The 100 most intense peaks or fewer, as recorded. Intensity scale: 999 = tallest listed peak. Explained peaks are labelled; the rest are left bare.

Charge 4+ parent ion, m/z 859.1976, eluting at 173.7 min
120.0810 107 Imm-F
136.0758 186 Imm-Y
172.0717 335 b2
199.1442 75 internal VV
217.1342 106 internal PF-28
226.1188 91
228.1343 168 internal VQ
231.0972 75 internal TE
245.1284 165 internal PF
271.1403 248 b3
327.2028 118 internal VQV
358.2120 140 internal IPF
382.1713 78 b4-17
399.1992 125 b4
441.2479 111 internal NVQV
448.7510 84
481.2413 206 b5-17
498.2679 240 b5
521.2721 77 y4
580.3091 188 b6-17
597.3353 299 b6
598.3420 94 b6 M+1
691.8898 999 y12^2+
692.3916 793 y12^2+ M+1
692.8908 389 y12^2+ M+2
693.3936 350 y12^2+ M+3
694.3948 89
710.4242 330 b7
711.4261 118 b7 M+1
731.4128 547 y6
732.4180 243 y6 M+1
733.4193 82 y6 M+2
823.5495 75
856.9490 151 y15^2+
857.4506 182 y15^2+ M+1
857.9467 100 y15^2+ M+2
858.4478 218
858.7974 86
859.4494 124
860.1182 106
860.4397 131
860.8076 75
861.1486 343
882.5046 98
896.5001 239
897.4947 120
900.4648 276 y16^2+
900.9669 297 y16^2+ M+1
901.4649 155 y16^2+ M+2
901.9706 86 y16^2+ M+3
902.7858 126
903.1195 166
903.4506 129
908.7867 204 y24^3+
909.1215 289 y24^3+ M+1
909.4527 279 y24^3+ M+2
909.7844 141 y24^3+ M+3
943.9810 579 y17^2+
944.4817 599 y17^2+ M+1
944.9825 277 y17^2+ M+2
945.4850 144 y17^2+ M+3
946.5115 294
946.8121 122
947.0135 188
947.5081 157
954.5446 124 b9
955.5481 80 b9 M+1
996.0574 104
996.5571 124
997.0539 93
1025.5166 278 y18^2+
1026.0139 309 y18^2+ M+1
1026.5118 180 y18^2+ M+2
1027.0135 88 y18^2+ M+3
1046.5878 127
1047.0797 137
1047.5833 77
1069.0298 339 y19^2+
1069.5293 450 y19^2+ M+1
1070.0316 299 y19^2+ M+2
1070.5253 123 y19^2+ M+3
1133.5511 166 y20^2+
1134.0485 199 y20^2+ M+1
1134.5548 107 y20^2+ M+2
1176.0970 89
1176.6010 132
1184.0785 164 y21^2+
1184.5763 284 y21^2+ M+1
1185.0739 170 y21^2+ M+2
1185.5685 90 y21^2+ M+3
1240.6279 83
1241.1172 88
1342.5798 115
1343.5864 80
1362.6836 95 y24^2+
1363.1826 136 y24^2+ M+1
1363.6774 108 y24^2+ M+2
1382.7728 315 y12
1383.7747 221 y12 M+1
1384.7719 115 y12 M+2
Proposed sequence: GNVQVVIPFLTESYSSSQDPPEKSIPIC(cam)TLK
Assignment confidence: high, 99%
Modifications: carbamidomethylation on C28 | Molecular formula: C153H245N37O50S | Monoisotopic mass: 3432.7487 Da | Share of listed intensity explained: 78% | Cleavages seen: 17 of 30 | Source protein: Ubiquitin-like modifier-activating enzyme 1 (UBA1, P22314) | Position in protein: 605-635 | Organism: Homo sapiens | Measured neutral mass: 3432.761 Da | Stretches of unproven order: G1-N2, P8-F9, S17-D19, P20-I25, P26-I27, C28-K31

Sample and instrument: Material from Homo sapiens was analysed. Conditions of this sample: material: prostate tissue, FFPE radical prostatectomy; extract: whole cell protein extract, FASP digest; method: super-SILAC spike-in, SAX fractionation, Q Exactive. Protein digestion was performed with trypsin. The data were collected using HCD fragmentation.